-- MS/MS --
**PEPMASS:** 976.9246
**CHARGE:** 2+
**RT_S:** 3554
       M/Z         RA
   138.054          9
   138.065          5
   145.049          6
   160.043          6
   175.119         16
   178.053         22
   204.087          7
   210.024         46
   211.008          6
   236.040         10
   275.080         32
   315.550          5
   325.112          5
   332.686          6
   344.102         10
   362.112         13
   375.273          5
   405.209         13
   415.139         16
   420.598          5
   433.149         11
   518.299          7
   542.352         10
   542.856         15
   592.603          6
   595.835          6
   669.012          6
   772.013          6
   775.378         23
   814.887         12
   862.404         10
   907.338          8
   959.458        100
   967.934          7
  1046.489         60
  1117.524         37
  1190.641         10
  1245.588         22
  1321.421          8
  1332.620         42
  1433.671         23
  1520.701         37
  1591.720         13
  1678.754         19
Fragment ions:
| m/z | ion |
|---|---|
| 175.12 | y(1) +R |
| 405.21 | y(3) +TE |
| 518.30 | y(4) +I |
| 775.38 | y(6) +PC[Carbamidomethyl] |
| 862.40 | y(7) +S |
| 959.46 | y(8) +P |
| 1046.49 | y(9) +S |
| 1117.52 | y(10) +A |
| 1245.59 | y(11) +Q |
| 1332.62 | y(12) +S |
| 1433.67 | y(13) +T |
| 1520.70 | y(14) +S |
| 1591.72 | y(15) +A |
| 1678.75 | y(16) +S |
| 275.08 | b(2) +NC[Carbamidomethyl] |
| 362.11 | b(3) +S |
| 433.15 | b(4) +A |
| 344.10 | b(3)-H2O |
| 415.14 | b(4)-H2O |
Candidate peptides:
1) NC[Carbamidomethyl]SASTSQASPSPC[Carbamidomethyl]ITER - near certain
Modifications: carbamidomethylation on C2 and carbamidomethylation on C14; Error: -0.9 ppm; Explained intensity: 68%; Backbone bonds with an ion: 14 of 17; Organism: Homo sapiens; Measured neutral mass: 1951.835 Da

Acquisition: Organisms in this study: Homo sapiens and Mus musculus. The peptides come from proteins digested with trypsin. Data were collected on Q Exactive.